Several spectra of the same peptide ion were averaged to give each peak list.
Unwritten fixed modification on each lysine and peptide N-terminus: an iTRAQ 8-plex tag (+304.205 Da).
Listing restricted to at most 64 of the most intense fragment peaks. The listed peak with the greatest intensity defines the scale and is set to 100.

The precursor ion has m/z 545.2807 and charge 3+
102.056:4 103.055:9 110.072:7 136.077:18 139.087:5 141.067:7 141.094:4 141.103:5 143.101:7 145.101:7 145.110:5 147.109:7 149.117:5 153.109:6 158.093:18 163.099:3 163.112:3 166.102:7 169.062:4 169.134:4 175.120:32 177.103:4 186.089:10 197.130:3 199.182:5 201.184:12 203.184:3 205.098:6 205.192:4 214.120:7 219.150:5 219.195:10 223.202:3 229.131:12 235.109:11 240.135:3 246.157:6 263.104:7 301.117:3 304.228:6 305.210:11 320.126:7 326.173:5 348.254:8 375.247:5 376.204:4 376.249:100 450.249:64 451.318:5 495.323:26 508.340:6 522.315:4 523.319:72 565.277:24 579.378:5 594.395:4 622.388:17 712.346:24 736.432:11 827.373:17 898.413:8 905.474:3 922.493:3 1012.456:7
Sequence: AFVNADFDGFAR (firm, 99%)
Matched intensity: 72% | Taxon: Escherichia coli
Assignments: y1 175.120, y2 246.157, y4 450.249, y5 565.277, y6 712.346, y7 827.373, y8 898.413, y9 1012.456, b1 376.249, b2 523.319, b3 622.388, b4 736.432, b6 922.493, y1-NH3 158.093, y2-NH3 229.131, y3-NH3 376.204, b6-NH3 905.474, a1 348.254, a2 495.323, a3 594.395, GF-CO internal 177.103, NA internal 186.089, GF internal 205.098, VN internal 214.120, DF-CO internal 235.109, DF internal 263.104, NAD internal 301.117, FDG internal 320.126, tag ion 305.210

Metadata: Organism of origin: Escherichia coli. Peptides were fragmented with HCD.